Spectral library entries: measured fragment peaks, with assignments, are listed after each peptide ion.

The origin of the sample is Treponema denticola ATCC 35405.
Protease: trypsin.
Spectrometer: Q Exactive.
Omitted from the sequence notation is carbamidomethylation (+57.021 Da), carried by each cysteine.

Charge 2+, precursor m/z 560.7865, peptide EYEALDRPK
129.1023 | 60% (y1-18); 130.0864 | 16% (y1-17); 131.0817 | 6%; 136.0757 | 78% (immonium Y);
143.0817 | 12%; 147.1129 | 26% (y1); 155.0818 | 21%; 159.0768 | 7%;
161.0923 | 21%; 171.0764 | 12%; 173.0920 | 8% (int. EA-28); 175.1190 | 27%;
189.0871 | 10%; 191.0853 | 8%; 201.0869 | 14% (int. EA); 202.0861 | 13%;
212.1029 | 7%; 219.0797 | 24%; 220.0968 | 7%; 226.1185 | 7%;
229.1185 | 11% (int. LD); 230.1134 | 8%; 240.0984 | 8%; 240.1335 | 6%;
244.1293 | 7%; 244.1655 | 21% (y2); 247.1078 | 95%; 255.1089 | 10%;
258.1106 | 7%; 258.1448 | 14%; 265.1183 | 100% (a2); 272.1330 | 7% (int. DR);
272.1700 | 9%; 275.1025 | 32% (b2-18); 276.1552 | 16%; 293.1135 | 20% (b2);
300.1561 | 12% (int. ALD); 301.1566 | 12%; 359.2403 | 9%; 385.2173 | 11% (int. LDR);
387.1978 | 8%; 391.1811 | 12%; 400.2668 | 36% (y3); 404.1451 | 20% (b3-18);
405.7277 | 8% (y7-18^2+); 456.2576 | 10% (int. ALDR); 461.2141 | 26%; 487.2994 | 22%;
504.2661 | 10%; 515.2941 | 35% (y4); 571.3229 | 11%; 585.2996 | 9%;
602.3247 | 11%; 628.3784 | 43% (y5); 633.3084 | 8%; 682.3802 | 8%;
699.4146 | 70% (y6); 704.3463 | 15%; 775.3872 | 12%; 800.4254 | 16%;
810.4490 | 16% (y7-18); 828.4574 | 46% (y7); 846.4229 | 8%; 933.4528 | 8%
Confidence: firm, 99%

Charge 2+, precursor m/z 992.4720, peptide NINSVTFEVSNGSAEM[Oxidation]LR
120.0810 | 10% (immonium F); 129.1023 | 28%; 130.0864 | 12%; 136.0760 | 18%;
138.0553 | 14%; 147.1129 | 25%; 155.1176 | 10%; 157.1336 | 27%;
159.0917 | 20%; 175.1192 | 30% (y1); 183.1129 | 14%; 185.1283 | 20%;
200.1394 | 100% (a2); 201.1237 | 9%; 202.0823 | 24%; 216.0981 | 11% (int. GSA);
226.1550 | 11%; 227.0661 | 11%; 228.1344 | 87% (b2); 241.0813 | 10%;
242.1499 | 10%; 244.0928 | 24%; 244.1655 | 15%; 248.1608 | 20%;
283.1040 | 15%; 283.1402 | 23% (int. NSV-18); 297.1567 | 11%; 301.1511 | 10% (int. NSV);
325.1514 | 12% (b3-17); 333.1771 | 23%; 342.1771 | 16% (b3); 356.1082 | 10%;
361.2434 | 12%; 371.2405 | 10% (y3-64); 373.1353 | 13%; 384.1902 | 16%;
411.1985 | 34% (b4-18); 429.2106 | 21% (b4); 448.2048 | 47%; 484.1674 | 10%;
547.3251 | 15%; 561.2894 | 12%; 662.3394 | 21%; 715.3792 | 17% (y7-64);
779.3755 | 11% (y7); 825.3965 | 14%; 829.4203 | 16% (y8-64); 893.4157 | 13% (y8);
916.4480 | 58% (y9-64); 966.4567 | 13%; 980.4471 | 32% (y9); 1015.5187 | 40% (y10-64);
1045.4862 | 20%; 1079.5201 | 19% (y10); 1112.5280 | 10%; 1144.5581 | 42% (y11-64);
1208.5634 | 15% (y11); 1291.6299 | 39% (y12-64); 1298.6268 | 32%; 1355.6202 | 14% (y12);
1392.6760 | 79% (y13-64); 1456.6688 | 24% (y13); 1492.7456 | 10%; 1578.7742 | 11% (y15-64)
Confidence: firm, 99%

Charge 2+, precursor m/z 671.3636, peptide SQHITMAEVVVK
120.0808 | 12%; 129.1022 | 61% (y1-18); 130.0862 | 38% (y1-17); 136.0757 | 13%;
138.0659 | 7%; 147.1128 | 67% (y1); 159.0916 | 7%; 171.1490 | 6% (int. VV-28);
175.1192 | 9%; 181.0608 | 9%; 199.0712 | 6% (b2-17); 199.1439 | 9% (int. VV);
201.0870 | 9% (int. AE); 201.1225 | 6%; 204.1341 | 6%; 216.0978 | 13% (b2);
223.1554 | 45% (int. HI-28); 228.1704 | 8% (y2-18); 233.0950 | 6% (int. TM); 246.1812 | 39% (y2);
249.0979 | 7%; 251.1502 | 32% (int. HI); 290.1617 | 6%; 294.1207 | 5%;
300.1551 | 15% (int. AEV); 301.1872 | 12%; 304.1329 | 8% (int. TMA); 318.1194 | 14%;
332.1286 | 8% (int. MAE); 335.1459 | 55% (b3-18); 336.1270 | 8% (b3-17); 345.2493 | 21% (y3);
352.1980 | 5% (int. HIT); 353.1565 | 100% (b3); 399.2236 | 8% (int. AEVV); 431.1959 | 9% (int. MAEV);
433.1748 | 21% (int. TMAE); 438.2460 | 8% (a4); 444.3174 | 13% (y4); 449.7101 | 6% (b8^2+);
466.2413 | 24% (b4); 504.2508 | 6%; 514.2314 | 13%; 532.2438 | 26%;
546.2568 | 6%; 549.2791 | 7% (b5-18); 563.8157 | 11% (y10^2+); 567.2914 | 13% (b5);
573.3591 | 6% (y5); 613.2977 | 9%; 631.3117 | 12%; 644.4024 | 6% (y6);
645.3251 | 9%; 680.3168 | 9% (b6-18); 683.3169 | 22%; 698.3273 | 9% (b6);
769.3630 | 15% (b7); 775.4430 | 7% (y7); 782.3864 | 19%; 876.4858 | 35% (y8);
881.4644 | 12%; 898.4084 | 40% (b8); 989.5714 | 16% (y9); 997.4795 | 19% (b9)
Confidence: firm, 99%

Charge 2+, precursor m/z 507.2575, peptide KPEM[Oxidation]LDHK
128.1071 | 3%; 129.1024 | 100% (y1-18); 130.0864 | 23% (y1-17); 136.0758 | 10%;
147.1129 | 27% (y1); 156.0769 | 11%; 165.1391 | 2%; 173.1284 | 16%;
175.1192 | 6%; 186.1230 | 2%; 199.1082 | 6%; 209.1287 | 5% (b2-17);
225.0990 | 7%; 226.1549 | 8% (b2); 227.1029 | 9%; 230.1499 | 5%;
232.1654 | 2%; 253.0930 | 3%; 258.1429 | 2%; 266.1613 | 21% (y2-18);
284.1716 | 31% (y2); 296.1360 | 5%; 332.2296 | 3%; 337.1871 | 5% (b3-18);
338.1817 | 2%; 340.1241 | 2%; 355.1979 | 2% (b3); 374.1378 | 6% (int. PEM[Oxidation]);
376.1541 | 3% (int. M[Oxidation]LD); 381.1875 | 2% (y3-18); 399.1997 | 4% (y3); 402.2070 | 2%;
411.2104 | 6% (y7-64^2+); 443.2099 | 4% (y7^2+); 449.2152 | 2%; 453.2106 | 2%;
466.2510 | 2%; 466.7495 | 2%; 498.2521 | 2% (parent-18^2+); 512.2859 | 2% (y4);
538.2523 | 9%; 552.2794 | 5%; 577.3092 | 4%; 595.3205 | 6% (y5-64);
602.2496 | 9% (int. PEM[Oxidation]LD); 647.3102 | 3%; 648.3327 | 2%; 649.3210 | 2%;
659.3226 | 2% (y5); 666.3458 | 10% (b6-64); 675.3112 | 9%; 693.3187 | 6%;
706.3555 | 5%; 724.3661 | 5% (y6-64); 730.3480 | 8% (b6); 739.3102 | 3% (int. PEM[Oxidation]LDH);
770.3571 | 2% (y6-18); 783.4338 | 4%; 785.3911 | 4%; 788.3578 | 2% (y6);
803.4064 | 15% (b7-64); 821.4169 | 26% (y7-64); 867.4052 | 4% (b7); 885.4164 | 7% (y7)
Confidence: firm, 99%